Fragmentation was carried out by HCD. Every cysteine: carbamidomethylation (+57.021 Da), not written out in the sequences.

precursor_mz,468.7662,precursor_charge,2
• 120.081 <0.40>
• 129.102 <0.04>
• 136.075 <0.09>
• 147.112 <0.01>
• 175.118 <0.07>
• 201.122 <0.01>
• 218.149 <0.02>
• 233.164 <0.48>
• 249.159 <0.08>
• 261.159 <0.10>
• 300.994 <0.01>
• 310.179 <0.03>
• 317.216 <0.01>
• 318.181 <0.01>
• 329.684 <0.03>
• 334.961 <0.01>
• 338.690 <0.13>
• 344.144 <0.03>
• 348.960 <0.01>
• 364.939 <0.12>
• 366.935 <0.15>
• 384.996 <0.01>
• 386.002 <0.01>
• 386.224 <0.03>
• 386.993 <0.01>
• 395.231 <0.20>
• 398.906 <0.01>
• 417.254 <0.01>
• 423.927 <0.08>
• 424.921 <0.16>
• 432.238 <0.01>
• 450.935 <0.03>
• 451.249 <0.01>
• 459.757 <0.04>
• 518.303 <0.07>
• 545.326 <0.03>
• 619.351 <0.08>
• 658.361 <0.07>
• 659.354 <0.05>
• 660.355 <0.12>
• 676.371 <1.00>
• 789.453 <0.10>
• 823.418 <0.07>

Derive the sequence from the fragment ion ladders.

Converting the precursor at m/z 468.7662 (2+) to neutral mass gives 935.518 Da.

The y series goes from the C-terminus, and its starting value is water plus a proton (19.018):
y1 175.118: +156.100 = R
y3 417.254: +242.136 = a gap that may be E + L/I, or K + N (this step gives no order)
y4 518.303: +101.049 = T
y5 619.351: +101.048 = T
y6 676.371: +57.020 = G
y7 789.453: +113.082 = L/I
Between the last y ion and the whole peptide (MH+): 147.07 = F

b ladder as read from the N-terminus, with a proton (1.007) as the base:
b2 261.159: +260.152 = a gap that may be F + L/I (this step gives no order)
b3 318.181: +57.022 = G

These singly charged ions give only part of the sequence: FLGTT[gap 242.136]R. I and L are not distinguished.

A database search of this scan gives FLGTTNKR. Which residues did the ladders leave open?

242.136 = NK (calculated 242.138)
Calculated mass 935.519 Da; observed 935.518 Da.

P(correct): 0.99
Peaks accounted for: 120.081 [imm. F]; 175.118 [y1]; 233.164 [a2]; 261.159 [b2]; 310.179 [y5++]; 318.181 [b3]; 329.684 [y6-H2O++]; 338.690 [y6++]; 386.224 [y7-H2O++]; 395.231 [y7++]; 417.254 [y3]; 459.757 [prec-H2O++]; 518.303 [y4]; 619.351 [y5]; 658.361 [y6-H2O]; 676.371 [y6]; 789.453 [y7]